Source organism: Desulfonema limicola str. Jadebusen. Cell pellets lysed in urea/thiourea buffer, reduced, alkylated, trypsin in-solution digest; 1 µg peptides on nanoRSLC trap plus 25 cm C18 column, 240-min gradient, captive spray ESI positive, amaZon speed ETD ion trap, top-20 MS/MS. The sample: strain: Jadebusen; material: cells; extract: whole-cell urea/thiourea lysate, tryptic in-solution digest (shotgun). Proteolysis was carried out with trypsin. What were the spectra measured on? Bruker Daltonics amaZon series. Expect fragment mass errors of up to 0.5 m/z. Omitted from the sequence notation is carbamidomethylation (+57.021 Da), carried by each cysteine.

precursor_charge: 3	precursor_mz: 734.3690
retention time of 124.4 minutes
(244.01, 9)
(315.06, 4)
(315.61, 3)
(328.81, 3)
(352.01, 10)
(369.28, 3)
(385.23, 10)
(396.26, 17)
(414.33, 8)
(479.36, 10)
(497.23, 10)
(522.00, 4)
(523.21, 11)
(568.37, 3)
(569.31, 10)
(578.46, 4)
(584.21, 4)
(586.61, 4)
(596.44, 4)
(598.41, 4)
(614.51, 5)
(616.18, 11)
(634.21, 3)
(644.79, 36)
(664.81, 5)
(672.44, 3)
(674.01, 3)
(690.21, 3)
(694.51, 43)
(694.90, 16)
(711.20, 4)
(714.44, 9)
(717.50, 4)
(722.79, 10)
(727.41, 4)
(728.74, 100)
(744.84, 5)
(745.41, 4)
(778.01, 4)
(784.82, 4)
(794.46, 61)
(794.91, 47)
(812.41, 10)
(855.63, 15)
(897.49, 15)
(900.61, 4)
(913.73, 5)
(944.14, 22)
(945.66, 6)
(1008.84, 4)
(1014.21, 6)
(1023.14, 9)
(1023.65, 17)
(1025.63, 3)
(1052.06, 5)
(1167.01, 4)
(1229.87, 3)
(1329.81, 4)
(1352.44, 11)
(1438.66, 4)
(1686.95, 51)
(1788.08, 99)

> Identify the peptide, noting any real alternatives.
VGGTVTVVTVGDDEAEEVLRR
Confidence: firm
Alternatives: none close

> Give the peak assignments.
| m/z | ion |
|---|---|
| 315.06 | b4 |
| 396.26 | b5-H2O |
| 414.33 | b5 |
| 497.23 | b6-H2O or y13^3 |
| 596.44 | b7-H2O |
| 614.51 | b7 |
| 616.18 | y10^2 |
| 644.79 | y11^2 |
| 672.44 | y5 |
| 694.51 | y12^2 |
| 728.74 | p-H2O^3 |
| 744.84 | y13^2 |
| 794.46 | y14^2 |
| 855.63 | y7-NH3 |
| 913.73 | b10 |
| 944.14 | y17^2 |
| 1023.14 | y19^2 |
| 1329.81 | b14 |
| 1686.95 | y15 |
| 1788.08 | y16 |

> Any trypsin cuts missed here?
The chain stayed uncut after R20, which makes 1.